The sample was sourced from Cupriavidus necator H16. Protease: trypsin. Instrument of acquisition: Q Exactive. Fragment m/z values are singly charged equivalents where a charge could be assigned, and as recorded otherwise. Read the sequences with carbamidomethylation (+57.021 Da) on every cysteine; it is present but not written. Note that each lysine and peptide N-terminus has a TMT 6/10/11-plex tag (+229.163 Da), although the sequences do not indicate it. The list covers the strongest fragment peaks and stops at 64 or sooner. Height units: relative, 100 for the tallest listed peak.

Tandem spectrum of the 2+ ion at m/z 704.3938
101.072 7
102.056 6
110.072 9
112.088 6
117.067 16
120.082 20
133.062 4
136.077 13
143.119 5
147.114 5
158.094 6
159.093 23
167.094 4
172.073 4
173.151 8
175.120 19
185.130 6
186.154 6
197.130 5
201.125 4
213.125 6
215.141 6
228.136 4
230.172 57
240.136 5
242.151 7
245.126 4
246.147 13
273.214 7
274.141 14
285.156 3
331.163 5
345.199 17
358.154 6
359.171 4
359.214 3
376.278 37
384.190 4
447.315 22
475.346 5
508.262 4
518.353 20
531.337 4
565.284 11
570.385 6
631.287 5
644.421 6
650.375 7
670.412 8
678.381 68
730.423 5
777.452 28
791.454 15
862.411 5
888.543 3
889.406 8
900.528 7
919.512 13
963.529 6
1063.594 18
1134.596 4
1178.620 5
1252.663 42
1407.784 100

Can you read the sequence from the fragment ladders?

In neutral form, the 2+ precursor at m/z 704.3938 has a mass of 1406.773 Da.

With water plus a proton (19.018) as the starting point, the y ladder from the C-terminus reads:
y1 175.120: +156.102 = R
y ion 730.423: +555.303 = a gap (residues unknown)
y ion 900.528: +170.105 = a gap consistent with A + V, or G + L/I
y ion 1063.594: +163.066 = Y
From: last y ion; to: whole peptide (MH+); difference: 344.19 = D with the terminal +229.16

b series read N-terminus first; origin at a proton (1.007):
b1 345.199: +344.192 = D with the terminal +229.16
b2 508.262: +163.063 = Y
b3 565.284: +57.022 = G
b5 791.454: +226.170 = a gap consistent with L/I + L/I
b6 919.512: +128.058 = Q

Across the two ladders, b 565.284 to the complement of y 730.423: 113.08 = L/I
Across the two ladders, b 791.454 to the complement of y 730.423: 113.09 = L/I
Across the two ladders, b 919.512 to the complement of y 175.120: 314.16 = a gap consistent with Q + W

Result: DYGLLQ[314.16]R, incomplete where a mass is shown. L = Leu or Ile.

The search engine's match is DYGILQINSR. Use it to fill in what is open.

The gap of 314.16 is INS, calculated 314.159.
Whole peptide: calculated 1406.772 Da, measured 1406.773.

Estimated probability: 99%
Labelled peaks:
101.072 → imm(Q)
112.088 → imm(R-NH3)
136.077 → imm(Y)
158.094 → y_1-NH3
175.120 → y_1
230.172 → whole tag
245.126 → y_2-NH3
345.199 → b_1
359.171 → y_3-NH3
508.262 → b_2
565.284 → b_3
730.423 → y_6
791.454 → b_5
900.528 → y_8
919.512 → b_6
1063.594 → y_9
1407.784 → prec